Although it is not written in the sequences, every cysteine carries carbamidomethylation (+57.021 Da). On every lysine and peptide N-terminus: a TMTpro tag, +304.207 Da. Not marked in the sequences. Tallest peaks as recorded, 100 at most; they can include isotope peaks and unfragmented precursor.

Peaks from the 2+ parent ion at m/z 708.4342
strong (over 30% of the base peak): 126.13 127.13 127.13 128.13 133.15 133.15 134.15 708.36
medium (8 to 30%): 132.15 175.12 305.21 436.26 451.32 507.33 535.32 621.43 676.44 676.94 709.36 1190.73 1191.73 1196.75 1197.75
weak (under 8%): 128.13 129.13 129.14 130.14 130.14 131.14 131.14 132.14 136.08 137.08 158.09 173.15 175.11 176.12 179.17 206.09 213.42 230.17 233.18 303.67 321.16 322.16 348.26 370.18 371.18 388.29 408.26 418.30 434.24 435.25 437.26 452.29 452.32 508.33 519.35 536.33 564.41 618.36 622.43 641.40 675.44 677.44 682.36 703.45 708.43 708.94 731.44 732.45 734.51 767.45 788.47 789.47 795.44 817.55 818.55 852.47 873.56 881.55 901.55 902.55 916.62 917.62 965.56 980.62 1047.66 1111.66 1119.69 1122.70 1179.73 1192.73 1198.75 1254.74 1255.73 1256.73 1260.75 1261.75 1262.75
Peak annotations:
451.32 → y1 +K
564.41 → y2 +L
621.43 → y3 +G
734.51 → y4 +L
881.55 → y5 +M[Oxidation]
980.62 → y6 +V
436.26 → b1 +M
535.32 → b2 +V
682.36 → b3 +M[Oxidation]
795.44 → b4 +L
852.47 → b5 +G
817.55 → y5-CH4SO
916.62 → y6-CH4SO
618.36 → b3-CH4SO
731.44 → b4-CH4SO
788.47 → b5-CH4SO
901.55 → b6-CH4SO
408.26 → a1
507.33 → a2
767.45 → a4
676.44 → precursor-CH4SO++
708.43 → precursor++
305.21 → whole tag
126.13 → reporter ion
127.13 → reporter ion
127.13 → reporter ion
128.13 → reporter ion
128.13 → reporter ion
129.13 → reporter ion
129.14 → reporter ion
130.14 → reporter ion
130.14 → reporter ion
131.14 → reporter ion
131.14 → reporter ion
132.14 → reporter ion
132.15 → reporter ion
133.15 → reporter ion
133.15 → reporter ion
134.15 → reporter ion
437.26 → b1 isotope
452.32 → y1 isotope
508.33 → a2 isotope
536.33 → b2 isotope
622.43 → y3 isotope
676.94 → precursor-CH4SO++ isotope
677.44 → precursor-CH4SO++ 2nd isotope
708.94 → precursor++ isotope
732.45 → b4-CH4SO isotope
789.47 → b5-CH4SO isotope
818.55 → y5-CH4SO isotope
902.55 → b6-CH4SO isotope
917.62 → y6-CH4SO isotope
Peptide candidates:
* MVM[Oxidation]LGLK	99%
Modified residues: oxidation on M3
Formula: C51[13C]14H116N10[15N]4O15S2
Calculated monoisotopic mass: 1414.8537 Da
Mass error: +0.1 ppm
Explained intensity: 68%
Bonds covered: 6 of 6
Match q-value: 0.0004
Protein match: Valine--tRNA ligase (VARS1, P26640)
Location: 833-839
Species: Homo sapiens
Measured neutral mass: 1414.854 Da

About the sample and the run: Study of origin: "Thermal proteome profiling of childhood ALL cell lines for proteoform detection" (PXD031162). The analysed material came from Homo sapiens. The sample: material: cells; health: childhood B cell precursor acute lymphoblastic leukemia; extract: soluble protein after heat treatment; fraction: 56. The protease used was trypsin. For these measurements the instrument was Q Exactive HF and fragmentation was done by HCD.